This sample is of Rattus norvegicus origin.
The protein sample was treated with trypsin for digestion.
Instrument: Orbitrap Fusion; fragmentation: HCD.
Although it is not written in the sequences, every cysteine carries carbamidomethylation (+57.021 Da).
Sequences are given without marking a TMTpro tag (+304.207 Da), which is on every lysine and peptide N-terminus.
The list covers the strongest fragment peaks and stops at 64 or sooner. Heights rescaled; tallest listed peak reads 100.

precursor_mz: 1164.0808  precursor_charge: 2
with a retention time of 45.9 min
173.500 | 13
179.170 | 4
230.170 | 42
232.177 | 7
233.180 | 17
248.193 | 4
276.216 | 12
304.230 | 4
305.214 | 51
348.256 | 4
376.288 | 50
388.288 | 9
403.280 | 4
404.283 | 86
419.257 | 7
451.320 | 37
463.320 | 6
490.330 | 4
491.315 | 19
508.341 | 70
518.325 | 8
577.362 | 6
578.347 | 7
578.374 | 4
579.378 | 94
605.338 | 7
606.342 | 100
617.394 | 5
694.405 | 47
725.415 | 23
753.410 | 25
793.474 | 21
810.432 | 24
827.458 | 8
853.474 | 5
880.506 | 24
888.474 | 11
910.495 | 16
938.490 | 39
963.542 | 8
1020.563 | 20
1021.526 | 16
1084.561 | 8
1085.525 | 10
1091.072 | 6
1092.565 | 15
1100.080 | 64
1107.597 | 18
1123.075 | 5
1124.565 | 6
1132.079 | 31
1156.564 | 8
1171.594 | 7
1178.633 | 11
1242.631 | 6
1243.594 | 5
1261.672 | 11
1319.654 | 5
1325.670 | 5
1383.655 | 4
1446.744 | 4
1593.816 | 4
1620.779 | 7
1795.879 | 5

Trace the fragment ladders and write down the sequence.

The precursor's neutral mass is 2326.147 Da, given m/z 1164.0808 and charge 2+.

y ions, from the C-terminus, starting at water plus a proton (19.018):
y1 451.320: +432.302 = K(+304.21)
y2 508.341: +57.021 = G
y3 579.378: +71.037 = A
y4 694.405: +115.027 = D
y5 793.474: +99.069 = V
y6 880.506: +87.032 = S
y8 1084.561: +204.055 = possibly G + M(+15.99)
y9 1171.594: +87.033 = S
y10 1242.631: +71.037 = A
What is left from the last y ion to MH+: 1084.52 = residues left unassigned

Take a proton (1.007) as the start and read the b series from the N-terminus:
b1 404.283: +403.276 = V with the terminal +304.21
b2 491.315: +87.032 = S
b3 606.342: +115.027 = D
b4 753.410: +147.068 = F
b5 810.432: +57.022 = G
b6 938.490: +128.058 = Q
b7 1085.525: +147.035 = M(+15.99)
b8 1156.564: +71.039 = A
b9 1243.594: +87.030 = S

What the steps support is VSDFGQM(+15.99)AS<gap 204.055>SVDAGK; they leave the rest open.

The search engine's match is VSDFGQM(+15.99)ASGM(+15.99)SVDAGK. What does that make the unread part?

Gap 204.055 -> GM(+15.99) (204.057)
Calculated mass 2326.143 Da; observed 2326.147 Da.

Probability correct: 99%
Matched peaks:
y1+ 451.32
y2+ 508.34
y3+ 579.38
y4+ 694.41
y5+ 793.47
y6+ 880.51
y8+ 1084.56
y9+ 1171.59
y10+ 1242.63
b1+ 404.28
b2+ 491.32
b3+ 606.34
b4+ 753.41
b5+ 810.43
b6+ 938.49
b7+ 1085.53
b8+ 1156.56
b9+ 1243.59
y2-H2O+ 490.33
y7-CH4SO+ 963.54
y8-CH4SO+ 1020.56
y9-CH4SO+ 1107.60
y10-CH4SO+ 1178.63
y11-CH4SO+ 1325.67
b7-CH4SO+ 1021.53
b8-CH4SO+ 1092.57
b11-CH4SO+ 1383.66
a1+ 376.29
a2+ 463.32
a3+ 578.35
a4+ 725.42
a6+ 910.50
parent-CH4SO++ 1132.08
whole tag 305.21